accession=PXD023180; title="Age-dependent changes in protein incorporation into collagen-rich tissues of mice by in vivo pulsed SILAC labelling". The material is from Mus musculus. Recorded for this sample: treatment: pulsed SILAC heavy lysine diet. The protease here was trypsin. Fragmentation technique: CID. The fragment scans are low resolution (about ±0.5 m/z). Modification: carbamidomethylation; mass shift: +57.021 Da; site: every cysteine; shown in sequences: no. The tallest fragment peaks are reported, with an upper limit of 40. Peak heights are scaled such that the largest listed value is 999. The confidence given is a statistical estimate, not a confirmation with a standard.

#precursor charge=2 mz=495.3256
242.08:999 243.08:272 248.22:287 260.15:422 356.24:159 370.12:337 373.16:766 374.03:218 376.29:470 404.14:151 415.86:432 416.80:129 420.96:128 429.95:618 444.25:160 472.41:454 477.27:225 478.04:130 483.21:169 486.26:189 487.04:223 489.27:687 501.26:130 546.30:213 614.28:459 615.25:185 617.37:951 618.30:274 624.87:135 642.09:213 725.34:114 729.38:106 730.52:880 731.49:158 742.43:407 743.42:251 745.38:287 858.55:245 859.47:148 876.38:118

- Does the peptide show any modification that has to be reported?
  Yes. Modification entry: a heavy SILAC label on K2.

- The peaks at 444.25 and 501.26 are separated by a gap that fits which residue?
  The peaks are 57.01 apart, matching glycine (G) with residue mass 57.02.

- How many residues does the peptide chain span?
  Peptide length = 9 residues.

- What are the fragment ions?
  m/z 260.15: y2 +QL
m/z 373.16: y3 +L
m/z 444.25: y4 +A
m/z 501.26: y5 +G
m/z 614.28: y6 +I
m/z 742.43: y7 +Q
m/z 248.22: b2 +LK[Label:13C(6)]
m/z 376.29: b3 +Q
m/z 489.27: b4 +I
m/z 546.30: b5 +G
m/z 617.37: b6 +A
m/z 730.52: b7 +L
m/z 858.55: b8 +Q
m/z 429.95: b8²⁺
m/z 242.08: y2-H2O
m/z 356.24: y3-NH3
m/z 486.26: p-H2O²⁺
m/z 374.03: y3+i
m/z 615.25: y6+i
m/z 618.30: b6+i
m/z 731.49: b7+i
m/z 743.42: y7+i
m/z 859.47: b8+i

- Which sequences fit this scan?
  LK[Label:13C(6)]QIGALQL
Assignment confidence: 99%

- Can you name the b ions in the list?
  b2, b3, b4, b5, b6, b7 and b8.